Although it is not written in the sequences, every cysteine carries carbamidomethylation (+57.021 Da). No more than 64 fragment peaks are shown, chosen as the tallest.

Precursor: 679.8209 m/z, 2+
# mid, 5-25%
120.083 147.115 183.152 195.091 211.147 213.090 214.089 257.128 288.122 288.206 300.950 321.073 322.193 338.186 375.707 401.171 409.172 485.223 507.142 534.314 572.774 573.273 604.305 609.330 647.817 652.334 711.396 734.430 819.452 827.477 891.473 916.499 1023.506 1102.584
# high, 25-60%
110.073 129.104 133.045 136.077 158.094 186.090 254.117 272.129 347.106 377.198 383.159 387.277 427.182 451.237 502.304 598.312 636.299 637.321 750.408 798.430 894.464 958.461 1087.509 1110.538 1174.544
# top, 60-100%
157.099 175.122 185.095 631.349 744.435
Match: SPSECSILM[Oxidation]YR (confident, 99%)
PTMs: oxidation on M9
Chemical formula: C56H91N15O20S2
Calculated mass: 1357.6006 Da
Explained intensity: 49%
Bond coverage: 10 of 10
Precursor neutral mass: 1357.627 Da
Ions assigned: y1 +R = 175.122, y2 +Y = 338.186, y3 +M[Oxidation] = 485.223, y4 +L = 598.312, y5 +I = 711.396, y6 +S = 798.430, y7 +C = 958.461, y8 +E = 1087.509, y9 +S = 1174.544, y10^2+ +P = 636.299, b2 +SP = 185.095, b3 +S = 272.129, b4 +E = 401.171, y1-NH3 = 158.094, y4-CH4SO = 534.314, y6-CH4SO = 734.430, y7-CH4SO = 894.464, y8-CH4SO = 1023.506, y9-CH4SO = 1110.538, y10-CH4SO^2+ = 604.305, b3-H2O = 254.117, b4-H2O = 383.159, a2 = 157.099, precursor-CH4SO^2+ = 647.817, imm C(cam) = 133.045, imm Y = 136.077
Probable co-eluting peptide: KADLNTSNDNAM[Oxidation]LEDVIR, charge 3, m/z 679.01; its peaks: y2 = 288.206, y3 = 387.277, y4 = 502.304, y5 = 631.349, y6 = 744.435, y7 = 891.473

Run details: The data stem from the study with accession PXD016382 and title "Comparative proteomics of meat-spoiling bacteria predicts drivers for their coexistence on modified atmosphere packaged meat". Experimental condition: material: bacterial cells; medium: meat simulation medium; time: exponential growth phase. The protein sample was treated with trypsin for digestion. Fragmentation was carried out by HCD, with Q Exactive HF-X as the instrument.